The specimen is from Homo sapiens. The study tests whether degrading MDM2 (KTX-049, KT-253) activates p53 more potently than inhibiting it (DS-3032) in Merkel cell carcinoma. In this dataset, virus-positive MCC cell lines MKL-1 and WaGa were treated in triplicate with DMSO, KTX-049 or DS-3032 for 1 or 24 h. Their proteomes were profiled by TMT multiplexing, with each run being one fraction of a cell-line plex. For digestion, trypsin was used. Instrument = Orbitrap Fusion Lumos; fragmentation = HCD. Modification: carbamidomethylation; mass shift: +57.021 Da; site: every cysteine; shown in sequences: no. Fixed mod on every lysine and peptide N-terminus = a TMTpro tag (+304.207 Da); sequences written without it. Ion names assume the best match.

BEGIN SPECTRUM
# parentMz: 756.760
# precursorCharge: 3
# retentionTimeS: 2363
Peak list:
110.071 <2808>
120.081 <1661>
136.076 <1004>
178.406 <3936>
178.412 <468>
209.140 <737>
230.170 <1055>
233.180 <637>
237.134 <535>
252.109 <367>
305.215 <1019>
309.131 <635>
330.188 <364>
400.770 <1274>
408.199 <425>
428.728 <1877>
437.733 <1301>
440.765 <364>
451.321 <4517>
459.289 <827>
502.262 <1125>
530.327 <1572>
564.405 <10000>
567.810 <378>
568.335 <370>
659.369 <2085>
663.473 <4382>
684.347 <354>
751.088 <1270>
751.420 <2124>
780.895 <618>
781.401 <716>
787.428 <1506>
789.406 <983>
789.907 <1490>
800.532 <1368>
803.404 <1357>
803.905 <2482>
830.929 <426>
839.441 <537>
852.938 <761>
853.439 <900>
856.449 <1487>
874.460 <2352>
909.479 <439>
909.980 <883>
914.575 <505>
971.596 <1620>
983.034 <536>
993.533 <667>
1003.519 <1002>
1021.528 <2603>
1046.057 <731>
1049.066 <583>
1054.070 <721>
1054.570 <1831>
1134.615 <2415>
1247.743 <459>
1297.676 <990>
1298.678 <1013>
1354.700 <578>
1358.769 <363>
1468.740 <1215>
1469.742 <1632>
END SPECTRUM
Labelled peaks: 110.071 H immonium, 120.081 F immonium, 136.076 Y immonium, 209.140 internal HV-28, 237.134 internal HV, 252.109 internal NH, 305.215 tag ion, 309.131 internal GNH, 400.770 y4^2, 408.199 internal GNHV, 451.321 y1, 459.289 b2, 530.327 b3, 564.405 y2, 659.369 b4, 663.473 y3, 751.088 precursor-17^3, 751.420 precursor-17^3+i, 787.428 b5, 800.532 y4, 803.404 b12^2, 803.905 b12^2+i, 852.938 b13^2, 853.439 b13^2+i, 856.449 b6-18, 874.460 b6, 909.479 b14^2, 909.980 b14^2+i, 914.575 y5, 971.596 y6, 993.533 a7, 1003.519 b7-18, 1021.528 b7, 1134.615 b8, 1247.743 y8, 1297.676 b9, 1298.678 b9+i, 1354.700 b10, 1468.740 b11, 1469.742 b11+i
Possible sequences: {"PGAEQSFLYGNHVLK": "99%"}
Modifications: only the fixed ones | Theoretical neutral mass: 2267.2559 Da | Explained intensity: 75% | Bonds covered: 13 of 14 | Source protein: 60S ribosome subunit biogenesis protein NIP7 homolog (NIP7, Q9Y221) | Species: Homo sapiens | Observed mass: 2267.258 Da | Stretches of unproven order: P1-G2